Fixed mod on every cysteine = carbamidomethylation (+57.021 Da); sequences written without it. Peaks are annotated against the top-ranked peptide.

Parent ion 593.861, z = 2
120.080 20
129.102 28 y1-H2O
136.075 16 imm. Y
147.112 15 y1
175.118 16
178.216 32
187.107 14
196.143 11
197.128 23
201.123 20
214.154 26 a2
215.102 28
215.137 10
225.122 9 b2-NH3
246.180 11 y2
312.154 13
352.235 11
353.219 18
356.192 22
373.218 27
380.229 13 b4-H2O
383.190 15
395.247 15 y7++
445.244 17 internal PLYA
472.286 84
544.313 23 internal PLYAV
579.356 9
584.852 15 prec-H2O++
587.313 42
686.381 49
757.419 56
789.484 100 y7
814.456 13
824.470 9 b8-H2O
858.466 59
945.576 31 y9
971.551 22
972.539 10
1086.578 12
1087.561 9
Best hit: QLGVPLYAVVK, probability 99%
Modified residues: none | Formula: C57H95N13O14 | Calculated mass: 1185.7121 Da | Explained intensity: 34%

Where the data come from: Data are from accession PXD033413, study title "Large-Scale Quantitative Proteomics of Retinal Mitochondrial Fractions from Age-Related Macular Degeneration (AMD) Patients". Derived from Homo sapiens. Recorded for this sample: material: retinal pigment epithelium, organelle-enriched fraction; clinical group: early AMD (Minnesota Grading System stage 2). Protease: trypsin. What were the spectra measured on? Orbitrap Fusion Lumos.